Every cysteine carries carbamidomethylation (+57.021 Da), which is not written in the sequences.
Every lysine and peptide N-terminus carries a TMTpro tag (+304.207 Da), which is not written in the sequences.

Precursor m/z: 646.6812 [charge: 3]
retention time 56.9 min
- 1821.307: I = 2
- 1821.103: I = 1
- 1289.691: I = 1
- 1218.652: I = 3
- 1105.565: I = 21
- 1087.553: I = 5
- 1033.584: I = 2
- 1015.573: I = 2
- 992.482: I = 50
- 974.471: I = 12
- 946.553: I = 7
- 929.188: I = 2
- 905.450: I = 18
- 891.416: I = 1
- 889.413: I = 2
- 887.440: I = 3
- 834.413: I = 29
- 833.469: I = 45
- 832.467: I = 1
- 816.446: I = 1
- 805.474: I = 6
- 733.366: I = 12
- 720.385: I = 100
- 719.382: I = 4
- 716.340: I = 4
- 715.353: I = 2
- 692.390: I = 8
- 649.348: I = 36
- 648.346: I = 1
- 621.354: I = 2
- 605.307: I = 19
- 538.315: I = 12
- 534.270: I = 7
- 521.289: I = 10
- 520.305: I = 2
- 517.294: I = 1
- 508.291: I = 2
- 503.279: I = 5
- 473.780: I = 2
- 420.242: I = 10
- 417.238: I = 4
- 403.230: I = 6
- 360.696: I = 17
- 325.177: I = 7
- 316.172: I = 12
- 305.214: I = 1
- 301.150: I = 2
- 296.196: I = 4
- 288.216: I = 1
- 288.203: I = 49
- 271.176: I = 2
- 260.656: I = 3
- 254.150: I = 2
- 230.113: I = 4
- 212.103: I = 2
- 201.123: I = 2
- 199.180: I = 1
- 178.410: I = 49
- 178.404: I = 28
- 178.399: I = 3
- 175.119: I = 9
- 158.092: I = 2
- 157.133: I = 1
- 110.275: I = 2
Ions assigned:
- b4, 720.385
- y9, 992.482
- y2, 288.203
- b5, 833.469
- b3, 649.348
- y7, 834.413
- y10, 1105.565
- y5, 605.307
- y8, 905.450
- y6, 733.366
- y9-H2O, 974.471
- b2, 521.289
- b1, 420.242
- y1, 175.119
- a4, 692.390
- y4, 534.270
- b6, 946.553
- a5, 805.474
- y3, 403.230
- y10-H2O, 1087.553
- b2-H2O, 503.279
- internal TQ, 230.113
- y6-NH3, 716.340
- y8-H2O, 887.440
- y11, 1218.652
- internal TQA, 301.150
- internal LS, 201.123
- a3, 621.354
- b7-H2O, 1015.573
- y2-NH3, 271.176
- internal TQ-H2O, 212.103
- y6-H2O, 715.353
- b7, 1033.584
- y1-NH3, 158.092
- b5-NH3, 816.446
- y12, 1289.691
- whole tag, 305.214
Proposed peptides:
#1 DTQALLSATQAMDLR | very high
Modifications: only the fixed ones | Theoretical neutral mass: 1937.0213 Da | Precursor mass error: +0.3 ppm | Share of listed intensity explained: 75% | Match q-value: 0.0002 | Protein match: Solute carrier family 26 member 6 (SLC26A6, Q9BXS9) | Location: 11-25

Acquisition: Sample origin: Homo sapiens. The proteins underwent trypsin digestion. Acquired on Orbitrap Fusion Lumos with HCD.